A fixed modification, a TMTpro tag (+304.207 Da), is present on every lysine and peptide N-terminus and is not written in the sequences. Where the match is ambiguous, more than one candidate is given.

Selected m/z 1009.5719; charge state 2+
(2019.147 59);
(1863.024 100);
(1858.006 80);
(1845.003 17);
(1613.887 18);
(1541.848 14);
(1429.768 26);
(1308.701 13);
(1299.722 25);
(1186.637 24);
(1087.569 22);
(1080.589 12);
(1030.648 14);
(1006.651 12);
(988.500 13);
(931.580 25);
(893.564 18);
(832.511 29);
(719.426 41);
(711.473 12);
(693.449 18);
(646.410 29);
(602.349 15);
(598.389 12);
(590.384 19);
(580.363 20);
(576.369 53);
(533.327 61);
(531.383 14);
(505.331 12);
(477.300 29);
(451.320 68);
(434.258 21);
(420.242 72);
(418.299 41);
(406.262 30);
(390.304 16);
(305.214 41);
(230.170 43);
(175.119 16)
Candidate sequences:
* TAIEIVVQMAAANGIGR: 0.99
PTMs: only the fixed ones
Monoisotopic mass: 2017.1315 Da
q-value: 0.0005
Species: Homo sapiens
Observed mass: 2017.129 Da
Order taken from the database: Q8-G16
What each peak is: y1 (175.119); whole tag (305.214); b1 (406.262); b2 (477.300); b3 (590.384); b4 (719.426); b5 (832.511); b6 (931.580); y10 (988.500); b7 (1030.648); y11 (1087.569); y12 (1186.637); y13 (1299.722); y15 (1541.848)

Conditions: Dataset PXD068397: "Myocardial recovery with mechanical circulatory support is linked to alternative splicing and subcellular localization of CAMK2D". Species: Homo sapiens. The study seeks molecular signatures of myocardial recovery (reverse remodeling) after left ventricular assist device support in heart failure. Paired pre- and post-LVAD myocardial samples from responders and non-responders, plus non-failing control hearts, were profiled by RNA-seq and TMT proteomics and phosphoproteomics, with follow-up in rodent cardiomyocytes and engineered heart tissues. Protein cleavage by trypsin. Mass spectrometer: Q Exactive HF-X. Processing: isotope clusters collapsed and converted to charge 1; other peaks left as measured.